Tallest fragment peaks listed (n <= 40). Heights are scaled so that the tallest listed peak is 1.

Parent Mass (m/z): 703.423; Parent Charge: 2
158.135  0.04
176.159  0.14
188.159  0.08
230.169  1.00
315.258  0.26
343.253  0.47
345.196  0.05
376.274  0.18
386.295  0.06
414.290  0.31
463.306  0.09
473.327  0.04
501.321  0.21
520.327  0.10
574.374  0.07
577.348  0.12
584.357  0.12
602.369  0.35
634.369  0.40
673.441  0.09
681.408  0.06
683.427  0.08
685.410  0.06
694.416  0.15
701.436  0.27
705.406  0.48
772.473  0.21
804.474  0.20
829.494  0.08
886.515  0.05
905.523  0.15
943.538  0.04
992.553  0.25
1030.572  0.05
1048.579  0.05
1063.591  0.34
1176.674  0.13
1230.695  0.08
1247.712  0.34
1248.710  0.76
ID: (tmt)-LASTVAGGGSK(tmt)
Probability correct: 99%
Competing matches: none close
PTMs: a TMT 6/10/11-plex tag on the N-terminus and a TMT 6/10/11-plex tag on K11 | Elemental formula: C55[13C]8H110N14[15N]2O19 | Calculated mass: 1404.8342 Da | Share of listed intensity explained: 78% | Cleavages seen: 10 of 10 | From protein: Exocyst complex component 5 (NEMVEDRAFT_v1g246570, A7SPG2)
Explained peaks:
230.17	cleaved tag
315.26	a1
343.25	b1
376.27	y1
386.30	a2
414.29	b2
463.31	y2
473.33	a3
501.32	b3
520.33	y3
574.37	a4
577.35	y4
584.36	b4-H2O
602.37	b4
634.37	y5
673.44	a5
683.43	b5-H2O
694.42	prec-H2O++
701.44	b5
705.41	y6
772.47	b6
804.47	y7
829.49	b7
886.52	b8
905.52	y8
943.54	b9
992.55	y9
1030.57	b10
1063.59	y10

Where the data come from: Biological source: Nematostella vectensis. Sample conditions: material: decellularized mesoglea (extracellular matrix). The protease used was trypsin. Instrument = Q Exactive.